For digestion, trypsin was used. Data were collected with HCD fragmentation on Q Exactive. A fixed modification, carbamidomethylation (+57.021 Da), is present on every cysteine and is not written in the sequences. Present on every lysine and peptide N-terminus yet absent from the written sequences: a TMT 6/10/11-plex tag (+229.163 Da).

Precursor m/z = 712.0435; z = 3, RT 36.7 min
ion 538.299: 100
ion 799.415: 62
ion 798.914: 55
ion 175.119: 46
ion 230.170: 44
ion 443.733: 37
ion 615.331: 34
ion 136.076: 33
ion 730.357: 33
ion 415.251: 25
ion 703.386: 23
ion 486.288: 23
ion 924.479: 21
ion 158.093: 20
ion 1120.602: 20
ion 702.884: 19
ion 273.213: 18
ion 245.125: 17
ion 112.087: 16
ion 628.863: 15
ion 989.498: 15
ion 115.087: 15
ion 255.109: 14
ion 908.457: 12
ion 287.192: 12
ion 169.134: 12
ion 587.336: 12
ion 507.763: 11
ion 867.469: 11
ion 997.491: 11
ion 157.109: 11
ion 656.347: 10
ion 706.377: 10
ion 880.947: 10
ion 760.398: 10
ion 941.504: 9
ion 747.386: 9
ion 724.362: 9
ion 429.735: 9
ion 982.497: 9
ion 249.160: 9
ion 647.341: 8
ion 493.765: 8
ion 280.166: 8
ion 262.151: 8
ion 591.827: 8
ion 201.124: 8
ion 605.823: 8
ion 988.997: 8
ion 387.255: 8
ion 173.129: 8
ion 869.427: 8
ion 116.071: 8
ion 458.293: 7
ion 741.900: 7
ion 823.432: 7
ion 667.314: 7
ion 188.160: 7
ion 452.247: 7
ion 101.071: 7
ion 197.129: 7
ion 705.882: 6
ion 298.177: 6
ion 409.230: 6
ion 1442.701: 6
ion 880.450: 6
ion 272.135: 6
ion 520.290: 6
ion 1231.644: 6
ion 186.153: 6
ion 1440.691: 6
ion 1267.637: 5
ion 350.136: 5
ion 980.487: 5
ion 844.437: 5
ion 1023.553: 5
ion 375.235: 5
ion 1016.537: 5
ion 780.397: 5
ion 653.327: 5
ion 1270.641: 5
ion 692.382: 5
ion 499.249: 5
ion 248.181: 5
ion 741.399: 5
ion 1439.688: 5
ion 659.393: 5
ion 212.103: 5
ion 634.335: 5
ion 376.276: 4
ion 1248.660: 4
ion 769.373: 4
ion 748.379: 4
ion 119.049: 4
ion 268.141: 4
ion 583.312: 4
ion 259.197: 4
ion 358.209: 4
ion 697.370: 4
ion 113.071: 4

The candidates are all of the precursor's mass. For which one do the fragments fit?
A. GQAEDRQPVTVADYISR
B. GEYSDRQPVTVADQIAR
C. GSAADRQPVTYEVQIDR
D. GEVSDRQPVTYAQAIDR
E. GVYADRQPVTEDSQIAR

Candidate A. Matched b and y ions stand at 26 for A, 4 for B, 5 for C, 4 for D and 4 for E.

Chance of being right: 99%
Labelled peaks:
mz,ion
175.119,y1
262.151,y2
375.235,y3
538.299,y4
653.327,y5
724.362,y6
823.432,y7
924.479,y8
1023.553,y9
1120.602,y10
1248.660,y11
702.884,y12++
760.398,y13++
287.192,b1
415.251,b2
486.288,b3
615.331,b4
730.357,b5
443.733,b6++
507.763,b7++
605.823,b9++
656.347,b10++
705.882,b11++
741.399,b12++
798.914,b13++
880.450,b14++
157.109,y1-H2O
158.093,y1-NH3
245.125,y2-NH3
358.209,y3-NH3
520.290,y4-H2O
1231.644,y11-NH3
869.427,b6-NH3
997.491,b7-NH3
499.249,b7-NH3++
647.341,b10-H2O++
697.370,b11-NH3++
259.197,a1
387.255,a2
458.293,a3
587.336,a4
169.134,internal PV-CO
173.129,internal VT-CO
197.129,internal PV
201.124,internal VT
272.135,internal DR
280.166,internal PVT-H2O
298.177,internal PVT
350.136,internal ADY
583.312,internal PVTVAD
101.071,imm Q
112.087,imm R-NH3
136.076,imm Y
230.170,intact tag
703.386,y12++ M+1
706.377,b11++ M+1
741.900,b12++ M+1
799.415,b13++ M+1
880.947,b14++ M+1